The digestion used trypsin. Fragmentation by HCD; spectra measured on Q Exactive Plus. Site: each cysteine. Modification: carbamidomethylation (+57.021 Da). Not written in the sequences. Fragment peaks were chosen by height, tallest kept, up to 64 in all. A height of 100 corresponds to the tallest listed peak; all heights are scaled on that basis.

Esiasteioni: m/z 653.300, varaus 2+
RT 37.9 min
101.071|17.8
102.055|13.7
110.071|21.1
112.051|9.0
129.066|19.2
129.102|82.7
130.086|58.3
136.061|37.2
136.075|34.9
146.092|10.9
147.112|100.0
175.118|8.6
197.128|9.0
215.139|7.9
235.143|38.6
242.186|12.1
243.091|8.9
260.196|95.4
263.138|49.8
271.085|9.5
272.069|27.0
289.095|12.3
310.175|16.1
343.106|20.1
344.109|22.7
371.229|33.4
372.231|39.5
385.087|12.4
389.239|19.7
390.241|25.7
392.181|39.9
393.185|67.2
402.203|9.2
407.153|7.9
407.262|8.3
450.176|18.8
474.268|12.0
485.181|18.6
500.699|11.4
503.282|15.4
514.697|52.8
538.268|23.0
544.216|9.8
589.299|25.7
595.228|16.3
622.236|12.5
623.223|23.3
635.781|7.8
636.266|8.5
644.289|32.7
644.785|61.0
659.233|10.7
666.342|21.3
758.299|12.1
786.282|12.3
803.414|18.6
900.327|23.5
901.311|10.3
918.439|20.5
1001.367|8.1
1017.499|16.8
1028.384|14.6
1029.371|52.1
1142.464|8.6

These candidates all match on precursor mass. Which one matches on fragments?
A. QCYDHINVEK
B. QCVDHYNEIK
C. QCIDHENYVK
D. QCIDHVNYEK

QCVDHYNEIK, listed as B. Tally of matched b and y ions: 3 for A, 9 for B, 3 for C and 3 for D.

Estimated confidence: confident
Annotation: 101.071 -> a1, 102.055 -> immonium E, 110.071 -> immonium H, 129.102 -> y1-18, 130.086 -> y1-17, 136.075 -> immonium Y, 147.112 -> y1, 242.186 -> y2-18, 260.196 -> y2, 271.085 -> b2-18, 272.069 -> b2-17, 289.095 -> b2, 371.229 -> y3-18, 389.239 -> y3, 402.203 -> y6^2, 407.153 -> internal YNE, 450.176 -> b7-18^2, 485.181 -> b4-18, 503.282 -> y4, 514.697 -> b8-18^2, 544.216 -> internal HYNE, 622.236 -> b5-18, 623.223 -> b5-17, 644.289 -> prec-18^2, 644.785 -> prec-17^2, 666.342 -> y5, 786.282 -> b6-17, 900.327 -> b7-17, 918.439 -> y7, 1017.499 -> y8, 1028.384 -> b8-18, 1029.371 -> b8-17, 1142.464 -> b9-17